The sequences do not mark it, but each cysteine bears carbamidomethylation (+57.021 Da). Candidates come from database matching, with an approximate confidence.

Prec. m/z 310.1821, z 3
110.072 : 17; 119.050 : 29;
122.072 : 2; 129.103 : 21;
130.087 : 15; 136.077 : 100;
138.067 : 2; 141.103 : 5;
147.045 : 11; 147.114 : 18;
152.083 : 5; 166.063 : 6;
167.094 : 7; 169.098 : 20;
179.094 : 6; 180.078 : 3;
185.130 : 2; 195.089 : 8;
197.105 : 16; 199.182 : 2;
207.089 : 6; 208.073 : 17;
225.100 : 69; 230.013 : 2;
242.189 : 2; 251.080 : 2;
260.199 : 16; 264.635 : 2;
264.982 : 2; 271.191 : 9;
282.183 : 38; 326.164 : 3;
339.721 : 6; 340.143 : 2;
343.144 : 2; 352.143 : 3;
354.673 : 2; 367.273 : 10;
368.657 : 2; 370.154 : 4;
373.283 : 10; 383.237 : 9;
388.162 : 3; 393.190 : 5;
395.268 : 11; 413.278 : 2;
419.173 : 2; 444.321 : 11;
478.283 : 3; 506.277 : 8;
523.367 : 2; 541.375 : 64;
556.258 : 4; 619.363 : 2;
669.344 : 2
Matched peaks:
imm H: 110.072
y1-H2O: 129.103
y1-NH3: 130.087
imm Y: 136.077
internal PA-CO: 141.103
y1: 147.114
internal PA: 169.098
internal AL: 185.130
internal SH-CO: 197.105
internal SH-H2O: 207.089
internal SH: 225.100
y2-H2O: 242.189
y2: 260.199
y5 2+: 271.191
internal PAL: 282.183
y6 2+: 339.721
b3-H2O: 370.154
y3: 373.283
y7 2+: 383.237
b3: 388.162
internal SHPA: 393.190
internal PALL: 395.268
y4: 444.321
y5: 541.375
b5: 556.258
b6: 669.344
Shortlist:
1. YSHPALLK, probability 0.99
Formula: C44H69N11O11; Calculated mass: 927.5178 Da; Precursor error: +7.2 ppm; Matched intensity: 77%; Bond coverage: 7 of 7; Source protein: 4-aminobutyrate aminotransferase, mitochondrial (ABAT, P80404); Protein positions: 107-114; Residues whose order the peaks leave open: none

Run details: Origin (species): Homo sapiens. Tandem mass spectra were obtained by HCD.